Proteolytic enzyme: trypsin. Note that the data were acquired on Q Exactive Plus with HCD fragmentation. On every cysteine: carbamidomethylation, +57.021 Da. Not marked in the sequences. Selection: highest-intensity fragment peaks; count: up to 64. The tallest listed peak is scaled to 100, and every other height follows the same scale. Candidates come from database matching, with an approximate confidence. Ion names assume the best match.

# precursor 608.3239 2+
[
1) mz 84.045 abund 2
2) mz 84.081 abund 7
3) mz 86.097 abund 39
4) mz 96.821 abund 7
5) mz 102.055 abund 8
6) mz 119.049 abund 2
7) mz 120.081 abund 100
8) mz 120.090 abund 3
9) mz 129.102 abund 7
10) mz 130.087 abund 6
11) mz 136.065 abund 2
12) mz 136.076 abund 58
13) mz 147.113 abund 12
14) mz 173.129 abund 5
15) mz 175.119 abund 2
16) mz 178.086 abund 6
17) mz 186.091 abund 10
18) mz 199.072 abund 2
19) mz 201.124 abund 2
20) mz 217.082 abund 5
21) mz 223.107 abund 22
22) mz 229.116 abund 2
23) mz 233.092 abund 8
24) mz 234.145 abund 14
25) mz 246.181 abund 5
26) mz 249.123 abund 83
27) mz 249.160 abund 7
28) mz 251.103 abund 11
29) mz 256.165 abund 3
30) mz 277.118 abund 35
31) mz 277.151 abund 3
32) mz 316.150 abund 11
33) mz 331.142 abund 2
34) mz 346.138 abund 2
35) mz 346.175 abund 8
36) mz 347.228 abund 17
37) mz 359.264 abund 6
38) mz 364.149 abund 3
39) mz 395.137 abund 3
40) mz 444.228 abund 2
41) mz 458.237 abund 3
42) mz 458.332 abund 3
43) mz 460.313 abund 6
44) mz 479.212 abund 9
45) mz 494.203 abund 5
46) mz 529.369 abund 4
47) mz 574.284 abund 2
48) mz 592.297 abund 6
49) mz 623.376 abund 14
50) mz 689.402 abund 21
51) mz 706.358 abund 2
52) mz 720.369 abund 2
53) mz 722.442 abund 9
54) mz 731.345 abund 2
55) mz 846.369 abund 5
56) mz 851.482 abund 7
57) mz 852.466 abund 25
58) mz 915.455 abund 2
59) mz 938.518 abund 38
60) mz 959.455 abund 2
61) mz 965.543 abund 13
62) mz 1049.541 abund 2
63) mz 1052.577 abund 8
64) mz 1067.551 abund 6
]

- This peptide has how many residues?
  It contains 10 residues.

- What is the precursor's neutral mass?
  From (m/z − 1.00728) × 2 we get 1214.633 Da.

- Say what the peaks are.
  147.113	y1 +K
246.181	y2 +V
359.264	y3 +I
458.332	y4 +V
529.369	y5 +A
689.402	y6 +C
852.466	y7 +Y
965.543	y8 +L
1052.577	y9 +S
251.103	b2 +YS
129.102	y1-H2O
130.087	y1-NH3
233.092	b2-H2O
346.175	b3-H2O
223.107	a2
331.142	CAV internal
395.137	YCA internal
444.228	CAVI internal
494.203	YCAV internal
84.081	immonium K-NH3
86.097	immonium L/I
136.076	immonium Y

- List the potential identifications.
  YSLYCAVIVK
Confidence: 99%
Another precursor seems to contribute: FESEVYILSK [z=2] - y2 234.145, b2 277.118, y3 347.228, b3 364.149, y4 460.313, y5 623.376, y6 722.442, y7 851.482, y8 938.518